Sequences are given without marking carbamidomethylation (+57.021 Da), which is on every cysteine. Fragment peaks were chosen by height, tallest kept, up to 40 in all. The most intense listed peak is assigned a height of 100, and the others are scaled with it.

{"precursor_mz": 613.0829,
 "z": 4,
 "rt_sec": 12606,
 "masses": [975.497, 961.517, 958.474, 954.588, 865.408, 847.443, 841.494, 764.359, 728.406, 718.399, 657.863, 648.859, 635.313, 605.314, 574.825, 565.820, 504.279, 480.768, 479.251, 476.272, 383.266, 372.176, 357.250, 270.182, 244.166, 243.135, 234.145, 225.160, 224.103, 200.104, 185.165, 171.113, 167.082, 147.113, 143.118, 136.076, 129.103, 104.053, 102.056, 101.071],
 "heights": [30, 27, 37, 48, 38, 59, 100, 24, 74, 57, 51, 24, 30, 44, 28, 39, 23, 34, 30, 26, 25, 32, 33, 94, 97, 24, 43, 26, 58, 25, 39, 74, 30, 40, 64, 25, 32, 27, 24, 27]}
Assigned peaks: 147.11 -> y_1 +K | 234.15 -> y_2 +S | 476.27 -> y_4 +EL | 605.31 -> y_5 +E | 718.40 -> y_6 +L | 847.44 -> y_7 +E | 975.50 -> y_8 +Q | 574.83 -> b_12^2+ | 129.10 -> y_1-H2O | 958.47 -> y_8-NH3 | 479.25 -> y_8-H2O^2+ | 961.52 -> b_10-NH3 | 480.77 -> b_10-H2O^2+ | 565.82 -> b_12-H2O^2+ | 657.86 -> b_14-H2O^2+ | 101.07 -> a_1 | 372.18 -> ELE internal | 102.06 -> imm(E)
Peptide matches: {"QSGAIIHTVALGPSAAQELEELSK": "90%"}
Modified residues: none | Explained intensity: 40% | Protein match: Calcium-activated chloride channel regulator 1 (CLCA1, A8K7I4) | Observed mass: 2448.302 Da | Order not fixed by the main ion series: Q1-G12, P13-A16, E21-L22

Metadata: This sample is of Homo sapiens origin. Conditions of this sample: material: colorectal tissue, microdissected cells (FFPE); clinical group: adenoma. Protein cleavage by trypsin. The spectra were recorded with HCD fragmentation.